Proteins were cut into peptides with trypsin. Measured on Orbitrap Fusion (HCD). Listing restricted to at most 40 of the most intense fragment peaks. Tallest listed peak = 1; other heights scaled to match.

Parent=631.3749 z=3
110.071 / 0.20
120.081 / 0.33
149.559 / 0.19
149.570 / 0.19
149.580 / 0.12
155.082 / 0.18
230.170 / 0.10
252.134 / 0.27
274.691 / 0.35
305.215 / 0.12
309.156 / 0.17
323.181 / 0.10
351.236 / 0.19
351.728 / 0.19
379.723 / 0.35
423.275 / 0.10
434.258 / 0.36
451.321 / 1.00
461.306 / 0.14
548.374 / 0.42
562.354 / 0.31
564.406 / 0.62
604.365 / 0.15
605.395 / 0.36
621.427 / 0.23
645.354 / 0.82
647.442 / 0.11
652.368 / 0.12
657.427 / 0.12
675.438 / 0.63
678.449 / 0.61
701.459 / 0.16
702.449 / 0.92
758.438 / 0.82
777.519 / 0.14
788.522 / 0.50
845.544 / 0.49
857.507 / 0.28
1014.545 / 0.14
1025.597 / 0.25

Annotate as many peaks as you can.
[(451.321, "y1"), (548.374, "y2"), (274.691, "y2++"), (605.395, "y3"), (702.449, "y4"), (351.728, "y4++"), (434.258, "b1"), (645.354, "b3"), (758.438, "b4"), (857.507, "b5"), (1025.597, "b7-H2O"), (155.082, "int. PG"), (252.134, "int. PGP"), (120.081, "imm. F"), (305.215, "whole tag")]

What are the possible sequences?
[TMTpro]-EPNLVVSFPGPK[TMTpro]
Assignment confidence: 99%

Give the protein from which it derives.
Autophagy-related protein 2 homolog B (Atg2b, Q80XK6), residues 1759 to 1770.

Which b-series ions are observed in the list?
b1, b3, b4 and b5.

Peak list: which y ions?
y1, y2, y3 and y4.

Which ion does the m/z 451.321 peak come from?
m/z 451.321 corresponds to y1, i.e. the last residue (K), charge 1+.